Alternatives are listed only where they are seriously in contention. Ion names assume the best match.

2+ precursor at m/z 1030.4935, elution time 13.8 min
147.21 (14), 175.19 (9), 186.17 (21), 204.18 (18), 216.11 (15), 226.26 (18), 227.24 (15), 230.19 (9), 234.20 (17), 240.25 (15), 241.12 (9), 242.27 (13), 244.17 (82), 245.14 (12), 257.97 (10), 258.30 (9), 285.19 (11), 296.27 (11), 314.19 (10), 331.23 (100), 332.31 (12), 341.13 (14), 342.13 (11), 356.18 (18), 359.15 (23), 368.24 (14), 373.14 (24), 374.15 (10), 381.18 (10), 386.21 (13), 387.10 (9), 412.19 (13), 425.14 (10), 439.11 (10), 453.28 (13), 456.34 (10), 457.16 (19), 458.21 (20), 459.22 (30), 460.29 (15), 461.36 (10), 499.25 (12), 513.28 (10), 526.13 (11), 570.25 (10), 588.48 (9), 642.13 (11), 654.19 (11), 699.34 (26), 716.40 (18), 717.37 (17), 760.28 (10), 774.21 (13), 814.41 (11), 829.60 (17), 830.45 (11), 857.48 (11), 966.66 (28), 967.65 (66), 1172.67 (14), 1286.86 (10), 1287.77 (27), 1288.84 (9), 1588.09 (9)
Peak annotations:
y1 +K	147.21
y2 +S	234.20
y3 +P	331.23
y4 +K	459.22
y5 +E	588.48
y6 +Q	716.40
y7 +I	829.60
b2 +DQ	244.17
b3 +E	373.14
b7	774.21
y3-17	314.19
b3-17	356.18
b4-17	457.16
a2	216.11
y7 isotope	830.45
Top candidate: DQETSNVDNEVIQEKPSK (confidence 99%)
Calculated monoisotopic mass: 2058.9706 Da
Precursor mass error: +0.9 ppm
Explained intensity: 36%
Backbone bonds with an ion: 10 of 17
Protein match: Translocation protein SEC62 (410916, A0A7M7GX04)
Species: Apis mellifera
Order not fixed by the main ion series: D1-Q2, T4-V7, D8-V11

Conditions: The sample under study is from Apis mellifera. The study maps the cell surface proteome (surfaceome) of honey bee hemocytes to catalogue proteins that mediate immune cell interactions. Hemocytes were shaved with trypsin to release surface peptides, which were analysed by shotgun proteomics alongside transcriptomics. Recorded for this sample: material: hemocytes; extract: cell-surface tryptic shaving peptides. The proteins were cleaved with trypsin. Measured on Orbitrap Exploris 240 (HCD). Expect fragment mass errors of up to 0.5 m/z.